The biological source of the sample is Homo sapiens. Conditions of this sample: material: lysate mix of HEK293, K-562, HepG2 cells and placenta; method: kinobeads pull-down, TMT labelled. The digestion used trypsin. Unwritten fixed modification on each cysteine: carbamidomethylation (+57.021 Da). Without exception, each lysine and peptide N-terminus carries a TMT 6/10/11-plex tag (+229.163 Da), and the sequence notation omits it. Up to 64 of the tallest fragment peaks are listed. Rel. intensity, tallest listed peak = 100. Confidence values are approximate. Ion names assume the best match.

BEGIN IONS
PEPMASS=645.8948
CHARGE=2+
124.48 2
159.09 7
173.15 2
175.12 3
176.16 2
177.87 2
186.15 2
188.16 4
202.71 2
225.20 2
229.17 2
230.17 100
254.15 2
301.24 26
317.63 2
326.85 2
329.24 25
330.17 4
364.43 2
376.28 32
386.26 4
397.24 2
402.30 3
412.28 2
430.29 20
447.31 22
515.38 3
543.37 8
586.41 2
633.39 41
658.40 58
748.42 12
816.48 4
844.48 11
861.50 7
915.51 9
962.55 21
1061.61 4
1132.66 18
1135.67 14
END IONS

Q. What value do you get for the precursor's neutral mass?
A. The value is 1289.775 Da, the product of (m/z − 1.00728) and 2.

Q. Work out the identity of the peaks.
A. y(1) +K (376.28), y(2) +A (447.31), y(3) +W (633.39), y(4) +D (748.42), y(5) +L (861.50), y(6) +T (962.55), b(1) +V (329.24), b(2) +T (430.29), b(3) +L (543.37), b(4) +D (658.40), b(5) +W (844.48), b(6) +A (915.51), b(2)-H2O (412.28), a(1) (301.24), a(2) (402.30), a(3) (515.38), a(5) (816.48), internal TLD (330.17), W immonium (159.09), whole tag (230.17)

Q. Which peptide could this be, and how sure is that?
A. VTLDWAK
Est. probability: 99%